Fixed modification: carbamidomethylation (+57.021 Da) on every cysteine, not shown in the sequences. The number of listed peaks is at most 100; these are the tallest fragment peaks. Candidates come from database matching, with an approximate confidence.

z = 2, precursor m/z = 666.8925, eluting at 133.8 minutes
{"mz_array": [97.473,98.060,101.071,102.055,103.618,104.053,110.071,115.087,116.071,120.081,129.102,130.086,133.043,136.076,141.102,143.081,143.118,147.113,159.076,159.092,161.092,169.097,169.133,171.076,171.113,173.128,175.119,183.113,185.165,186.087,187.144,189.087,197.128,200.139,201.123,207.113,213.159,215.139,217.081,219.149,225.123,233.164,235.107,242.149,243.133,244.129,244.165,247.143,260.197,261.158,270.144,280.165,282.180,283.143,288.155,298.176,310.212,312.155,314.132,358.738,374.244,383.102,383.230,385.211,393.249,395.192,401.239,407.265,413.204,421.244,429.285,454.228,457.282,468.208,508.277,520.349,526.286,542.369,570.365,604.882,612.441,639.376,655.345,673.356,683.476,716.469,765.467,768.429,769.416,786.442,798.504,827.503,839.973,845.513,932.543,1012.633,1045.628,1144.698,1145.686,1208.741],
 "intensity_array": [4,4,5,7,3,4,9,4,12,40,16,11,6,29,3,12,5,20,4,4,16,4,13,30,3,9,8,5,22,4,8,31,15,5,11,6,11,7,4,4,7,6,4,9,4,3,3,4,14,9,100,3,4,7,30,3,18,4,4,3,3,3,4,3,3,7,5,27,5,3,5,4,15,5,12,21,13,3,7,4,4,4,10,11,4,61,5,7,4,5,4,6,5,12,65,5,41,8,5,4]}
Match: STVLSEPVLFLK, 99%
Modifications: none
Elemental formula: C63H105N13O18
Precursor error: +0.3 ppm
Bond coverage: 9 of 11
Protein: Oxaloacetate tautomerase FAHD1, mitochondrial (Fahd1, Q8R0F8)
Protein positions: 33-44
Taxon: Mus musculus
Neutral mass: 1331.770 Da
Order not fixed by the main ion series: S1-T2, P7-V8
Peak annotations:
102.055 → E immonium
120.081 → F immonium
129.102 → y1-H2O
130.086 → y1-NH3
147.113 → y1
161.092 → a2
169.133 → internal PV-CO
171.076 → b2-H2O
173.128 → internal TV-CO
183.113 → internal TV-H2O
185.165 → internal VL-CO
189.087 → b2
197.128 → internal PV
201.123 → internal TV
213.159 → internal VL
217.081 → internal SE
233.164 → internal LF-CO
260.197 → y2
261.158 → internal LF
270.144 → b3-H2O
288.155 → b3
310.212 → internal PVL
314.132 → internal SEP
358.738 → y6^2
374.244 → internal LFL
383.230 → b4-H2O
401.239 → b4
407.265 → y3
413.204 → internal SEPV
457.282 → internal PVLF
520.349 → y4
570.365 → internal PVLFL
716.469 → y6
827.503 → y7-H2O
845.513 → y7
932.543 → y8
1045.628 → y9
1144.698 → y10

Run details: Sample species: Mus musculus. Sample details: genotype: wild type. Proteolysis was carried out with trypsin. For these measurements the instrument was Q Exactive Plus and fragmentation was done by HCD.